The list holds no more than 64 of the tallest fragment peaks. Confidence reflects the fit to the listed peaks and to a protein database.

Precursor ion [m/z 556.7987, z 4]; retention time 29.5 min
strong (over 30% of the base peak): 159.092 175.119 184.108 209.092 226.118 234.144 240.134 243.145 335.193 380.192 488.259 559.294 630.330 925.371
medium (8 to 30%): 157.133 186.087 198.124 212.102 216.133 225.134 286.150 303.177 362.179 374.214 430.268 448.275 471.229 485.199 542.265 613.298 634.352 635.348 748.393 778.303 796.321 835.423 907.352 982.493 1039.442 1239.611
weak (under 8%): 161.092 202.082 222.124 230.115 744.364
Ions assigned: 234.144: y2 +SK, 335.193: y3 +T, 448.275: y4 +L, 634.352: y5 +W, 748.393: y6 +N, 835.423: y7 +S, 982.493: y8 +F, 243.145: b2 +NK, 559.294: b5 +QTS, 744.364: b7 +NA, 216.133: y2-H2O, 159.092: y3-H2O(2+), 430.268: y4-H2O, 225.134: b2-H2O, 226.118: b2-NH3, 542.265: b5-NH3, 186.087: NA internal, 202.082: SN internal, 212.102: QT-H2O internal, 230.115: QT internal
Candidate peptides:
1) NKQTSNAIKEKFSNWLTSK (high, 99%)
Theoretical neutral mass: 2223.1648 Da
Error: +0.4 ppm
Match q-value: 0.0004
Neutral mass: 2223.166 Da
Looks chimeric with: ELHWDDEIAANAQR/3 at m/z 556.60, with 175.119: y1, 303.177: y2, 374.214: y3, 380.192: b3, 488.259: y4, 630.330: y6, 796.321: b6, 925.371: b7

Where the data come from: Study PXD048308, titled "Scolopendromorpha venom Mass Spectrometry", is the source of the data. Sample conditions: organism: Hemiscolopendra marginata; material: whole venom; extract: tryptic digest with spiked E. coli protein standards. Protein digestion was performed with trypsin. Mass spectrometer: Q Exactive HF.